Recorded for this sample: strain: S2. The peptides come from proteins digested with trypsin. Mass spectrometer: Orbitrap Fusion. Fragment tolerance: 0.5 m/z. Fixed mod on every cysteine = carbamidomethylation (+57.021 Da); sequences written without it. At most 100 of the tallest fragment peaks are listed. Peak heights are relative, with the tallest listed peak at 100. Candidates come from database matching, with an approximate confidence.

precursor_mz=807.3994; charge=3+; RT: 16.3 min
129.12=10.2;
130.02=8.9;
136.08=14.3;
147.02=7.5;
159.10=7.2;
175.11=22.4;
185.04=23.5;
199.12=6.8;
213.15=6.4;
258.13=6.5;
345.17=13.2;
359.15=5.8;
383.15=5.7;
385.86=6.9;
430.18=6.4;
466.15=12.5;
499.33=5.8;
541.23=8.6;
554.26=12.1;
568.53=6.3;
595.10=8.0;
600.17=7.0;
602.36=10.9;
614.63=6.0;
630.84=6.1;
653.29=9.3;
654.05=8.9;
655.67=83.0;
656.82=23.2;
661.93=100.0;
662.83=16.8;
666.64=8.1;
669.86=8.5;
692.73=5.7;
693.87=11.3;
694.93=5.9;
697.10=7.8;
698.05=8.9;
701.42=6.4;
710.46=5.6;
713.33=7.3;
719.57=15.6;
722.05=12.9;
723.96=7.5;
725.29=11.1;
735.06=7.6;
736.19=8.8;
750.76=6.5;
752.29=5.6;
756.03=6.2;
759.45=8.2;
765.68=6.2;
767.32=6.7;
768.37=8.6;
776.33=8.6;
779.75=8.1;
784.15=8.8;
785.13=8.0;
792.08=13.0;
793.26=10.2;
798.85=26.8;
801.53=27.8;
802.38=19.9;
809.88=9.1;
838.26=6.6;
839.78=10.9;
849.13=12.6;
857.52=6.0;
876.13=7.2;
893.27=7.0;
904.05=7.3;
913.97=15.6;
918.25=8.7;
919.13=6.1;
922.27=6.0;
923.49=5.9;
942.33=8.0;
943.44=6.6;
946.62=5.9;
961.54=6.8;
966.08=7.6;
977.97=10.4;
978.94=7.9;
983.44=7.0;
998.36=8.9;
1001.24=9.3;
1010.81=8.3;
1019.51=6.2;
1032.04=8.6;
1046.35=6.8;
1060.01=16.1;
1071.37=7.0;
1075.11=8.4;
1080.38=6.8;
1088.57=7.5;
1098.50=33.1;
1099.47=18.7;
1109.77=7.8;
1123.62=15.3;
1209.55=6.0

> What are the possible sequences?
  LVQDIREEDTNRLNEEYQR, 99%

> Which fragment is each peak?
[(136.08, "imm(Y)"), (175.11, "y1"), (185.04, "a2"), (213.15, "b2"), (466.15, "y3"), (554.26, "y8++"), (595.10, "y4"), (602.36, "y9-H2O++"), (655.67, "y15+++"), (661.93, "y10++"), (719.57, "y11++"), (725.29, "b6"), (784.15, "y12++"), (792.08, "b13++"), (801.53, "prec-H2O+++"), (838.26, "y6"), (849.13, "b14++"), (977.97, "b16++"), (983.44, "b8"), (1098.50, "b9"), (1099.47, "b9 isotope"), (1123.62, "b18++")]